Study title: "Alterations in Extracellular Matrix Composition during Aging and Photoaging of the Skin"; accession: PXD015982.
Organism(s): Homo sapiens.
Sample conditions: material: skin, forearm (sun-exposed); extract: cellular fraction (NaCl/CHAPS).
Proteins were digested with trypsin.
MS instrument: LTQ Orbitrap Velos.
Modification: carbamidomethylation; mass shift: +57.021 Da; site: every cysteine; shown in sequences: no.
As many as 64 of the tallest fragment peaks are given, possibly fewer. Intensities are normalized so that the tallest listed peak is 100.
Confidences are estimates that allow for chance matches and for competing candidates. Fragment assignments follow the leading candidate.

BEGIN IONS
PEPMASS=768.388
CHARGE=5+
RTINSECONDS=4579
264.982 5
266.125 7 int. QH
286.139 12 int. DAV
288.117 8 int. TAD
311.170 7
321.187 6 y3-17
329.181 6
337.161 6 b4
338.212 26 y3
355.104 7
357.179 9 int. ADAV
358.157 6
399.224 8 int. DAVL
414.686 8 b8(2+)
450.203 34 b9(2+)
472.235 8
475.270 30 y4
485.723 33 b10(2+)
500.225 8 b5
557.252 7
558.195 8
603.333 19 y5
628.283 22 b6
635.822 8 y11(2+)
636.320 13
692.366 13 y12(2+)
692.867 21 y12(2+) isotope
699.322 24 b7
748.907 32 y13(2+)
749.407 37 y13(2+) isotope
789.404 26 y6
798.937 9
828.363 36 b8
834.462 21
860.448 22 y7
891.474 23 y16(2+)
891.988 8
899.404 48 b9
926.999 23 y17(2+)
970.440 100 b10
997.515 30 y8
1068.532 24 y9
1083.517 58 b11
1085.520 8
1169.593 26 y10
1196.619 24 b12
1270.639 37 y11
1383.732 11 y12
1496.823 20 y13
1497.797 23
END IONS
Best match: AAGHYQAEAALLQCTADTLADAVLITTAHAWQHQGK[Label:13C(6)]
Reliability: secure, 99%
Lower-ranked matches: none
Matched intensity: 87%
Backbone bonds with an ion: 22 of 35
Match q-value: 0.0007
Protein: Beta-galactosidase (lacZ, P00722)
Location: 813-848
Taxon: Escherichia coli
Stretches of unproven order: A1-H4, Q13-L19, D21-V23, Q34-K36